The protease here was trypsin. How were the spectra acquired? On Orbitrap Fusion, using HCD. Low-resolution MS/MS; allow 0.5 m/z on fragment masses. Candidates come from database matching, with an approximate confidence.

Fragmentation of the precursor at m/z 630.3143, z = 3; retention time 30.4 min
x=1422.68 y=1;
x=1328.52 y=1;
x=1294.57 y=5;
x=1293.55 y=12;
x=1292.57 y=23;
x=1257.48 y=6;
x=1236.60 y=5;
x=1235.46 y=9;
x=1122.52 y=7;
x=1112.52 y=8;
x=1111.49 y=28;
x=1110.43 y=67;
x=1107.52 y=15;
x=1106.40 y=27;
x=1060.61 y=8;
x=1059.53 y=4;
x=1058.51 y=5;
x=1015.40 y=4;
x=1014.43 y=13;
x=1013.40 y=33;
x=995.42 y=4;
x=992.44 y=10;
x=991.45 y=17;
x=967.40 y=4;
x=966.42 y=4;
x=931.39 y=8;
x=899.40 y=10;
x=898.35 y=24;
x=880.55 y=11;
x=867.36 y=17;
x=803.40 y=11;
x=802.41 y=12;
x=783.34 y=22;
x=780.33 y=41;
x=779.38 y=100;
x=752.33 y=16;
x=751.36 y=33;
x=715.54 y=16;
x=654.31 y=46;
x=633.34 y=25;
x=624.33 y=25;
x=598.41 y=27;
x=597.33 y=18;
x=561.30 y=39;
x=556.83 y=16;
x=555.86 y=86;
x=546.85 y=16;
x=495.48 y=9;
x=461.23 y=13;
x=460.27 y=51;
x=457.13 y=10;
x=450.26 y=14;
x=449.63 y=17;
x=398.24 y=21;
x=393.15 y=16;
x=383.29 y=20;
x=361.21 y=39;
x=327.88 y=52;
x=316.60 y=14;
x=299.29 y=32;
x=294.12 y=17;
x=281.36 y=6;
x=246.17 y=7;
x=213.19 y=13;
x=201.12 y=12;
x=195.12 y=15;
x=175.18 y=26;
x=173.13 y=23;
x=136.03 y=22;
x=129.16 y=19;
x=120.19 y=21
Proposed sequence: RIQYAFPDN(+0.98)EGHVSVR 99%
Error: -0.9 ppm | Matched intensity: 77% | Backbone bonds with an ion: 13 of 15 | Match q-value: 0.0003 | Observed mass: 1887.921 Da
Assignments:
  779.38 b_6
  555.86 y_10^2
  1110.43 y_10
  327.88 y_6^2
  460.27 y_4
  654.31 y_6
  780.33 b_6 isotope
  361.21 y_3
  561.30 b_4
  1013.40 y_9
  751.36 a_6
  299.29 y_5^2
  1111.49 y_10 isotope
  1106.40 b_9
  175.18 y_1
  624.33 parent-H2O^3
  898.35 y_8
  1292.57 b_11
  136.03 imm Y
  783.34 y_7
  398.24 b_3
  120.19 imm F
  129.16 a_1
  597.33 y_5
  449.63 y_8^2
  991.45 b_8
  867.36 y_15^2
  546.85 y_10-H2O^2
  715.54 b_12^2
  1107.52 b_9 isotope
  316.60 b_5^2
  461.23 y_4 isotope
  1014.43 y_9 isotope
  1293.55 b_11 isotope
  899.40 y_8 isotope
  992.44 b_8 isotope
  1235.46 b_10
  281.36 b_4^2
  1257.48 y_11
  1236.60 b_10 isotope
  995.42 y_9-H2O
  1328.52 y_12